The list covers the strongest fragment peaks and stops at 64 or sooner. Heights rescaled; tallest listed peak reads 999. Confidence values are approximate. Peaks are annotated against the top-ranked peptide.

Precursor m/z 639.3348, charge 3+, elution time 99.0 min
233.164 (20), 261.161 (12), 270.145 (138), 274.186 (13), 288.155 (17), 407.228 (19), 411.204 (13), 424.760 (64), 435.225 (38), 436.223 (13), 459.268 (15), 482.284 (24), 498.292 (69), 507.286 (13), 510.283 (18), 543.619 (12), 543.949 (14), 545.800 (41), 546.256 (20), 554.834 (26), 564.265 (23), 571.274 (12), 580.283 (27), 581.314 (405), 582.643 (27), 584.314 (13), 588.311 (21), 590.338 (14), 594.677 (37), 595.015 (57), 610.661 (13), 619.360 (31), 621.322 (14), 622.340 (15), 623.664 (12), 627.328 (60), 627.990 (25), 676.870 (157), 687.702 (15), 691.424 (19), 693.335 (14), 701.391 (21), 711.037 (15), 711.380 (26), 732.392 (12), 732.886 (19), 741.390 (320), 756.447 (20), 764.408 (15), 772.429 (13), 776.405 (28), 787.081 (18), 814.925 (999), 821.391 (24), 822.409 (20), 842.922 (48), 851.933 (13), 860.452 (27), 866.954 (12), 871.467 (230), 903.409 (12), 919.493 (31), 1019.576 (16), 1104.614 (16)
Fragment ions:
482.284  y4
424.760  y8^2+
498.292  y9^2+ +F
554.834  y10^2+ +I
619.360  y11^2+ +E
676.870  y12^2+ +D
741.390  y13^2+ +Q(deam)
814.925  y14^2+ +F
543.619  y14^3+
871.467  y15^2+ +I
581.314  y15^3+
288.155  b3 +SSI
435.225  b4 +F
564.265  b5 +Q(deam)
732.392  y13-H2O^2+
270.145  b3-H2O
546.256  b5-H2O
903.409  b8-H2O
407.228  a4
233.164  internal IF-CO
261.161  internal IF
543.949  y14^3+ isotope
Ranking:
1. SSIFQ(deam)DEIFGPVLGIHR | 99%
Mods: deamidation on Q5
Formula: C88H134N22O26
Calculated monoisotopic mass: 1914.9840 Da
Mass error: -0.7 ppm
Bond coverage: 9 of 16
Measured neutral mass: 1914.983 Da

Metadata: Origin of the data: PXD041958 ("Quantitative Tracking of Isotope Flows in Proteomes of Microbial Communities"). The sample: organism: acid mine drainage microbial community; material: biofilm; time: time point 0; setting: laboratory bioreactor, 40 °C, aerobic. Cleaved with trypsin. Fragmentation: CID; instrument: LTQ Orbitrap Velos.